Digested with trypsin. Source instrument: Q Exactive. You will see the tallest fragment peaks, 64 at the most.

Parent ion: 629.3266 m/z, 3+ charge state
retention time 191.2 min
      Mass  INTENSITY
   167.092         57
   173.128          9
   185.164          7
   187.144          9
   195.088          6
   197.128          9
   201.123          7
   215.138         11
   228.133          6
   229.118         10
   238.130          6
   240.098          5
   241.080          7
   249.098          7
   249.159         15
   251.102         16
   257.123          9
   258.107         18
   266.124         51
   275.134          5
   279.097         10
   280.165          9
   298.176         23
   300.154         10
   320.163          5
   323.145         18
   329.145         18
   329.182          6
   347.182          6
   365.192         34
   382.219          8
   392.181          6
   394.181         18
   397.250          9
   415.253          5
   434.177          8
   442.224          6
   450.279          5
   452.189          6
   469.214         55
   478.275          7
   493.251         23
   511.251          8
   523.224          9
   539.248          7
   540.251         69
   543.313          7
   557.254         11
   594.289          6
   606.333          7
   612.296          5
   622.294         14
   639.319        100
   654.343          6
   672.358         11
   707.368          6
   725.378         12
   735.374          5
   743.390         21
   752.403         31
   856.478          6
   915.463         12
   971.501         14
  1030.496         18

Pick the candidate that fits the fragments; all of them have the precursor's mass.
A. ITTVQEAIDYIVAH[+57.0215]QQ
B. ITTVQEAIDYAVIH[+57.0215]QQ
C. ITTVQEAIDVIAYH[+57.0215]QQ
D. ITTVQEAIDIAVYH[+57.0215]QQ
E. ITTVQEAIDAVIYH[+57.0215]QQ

Pick A, ITTVQEAIDYIVAH[+57.0215]QQ. Matched fragment ions of the b and y series: 15 for A, 12 for B, 11 for C, 11 for D and 11 for E.

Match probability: 0.90
What each peak is:
mz,ion
639.319,y5
540.251,y4
469.214,y3
266.124,int AH[+57.0215]
365.192,int VAH[+57.0215]
752.403,y6
298.176,b3-H2O
493.251,int VAH[+57.0215]Q
743.390,b7
323.145,int H[+57.0215]Q
394.181,int AH[+57.0215]Q
329.145,int QEA
1030.496,y8
258.107,y2-NH3
251.102,int DY-CO
622.294,y5-NH3
971.501,b9
725.378,b7-H2O
915.463,y7
215.138,b2
672.358,b6
300.154,int AID
229.118,int ID
279.097,int DY
523.224,y4-NH3
197.128,b2-H2O
173.128,int TV-CO
257.123,y2-H2O
187.144,a2
478.275,int IVAH[+57.0215]
543.313,b5
201.123,int TV
238.130,int AH[+57.0215]-CO
452.189,y3-NH3
228.133,int VQ
654.343,b6-H2O
329.182,int TVQ
392.181,int IDY
856.478,b8
415.253,b4
275.134,y2
735.374,y6-NH3
320.163,y5++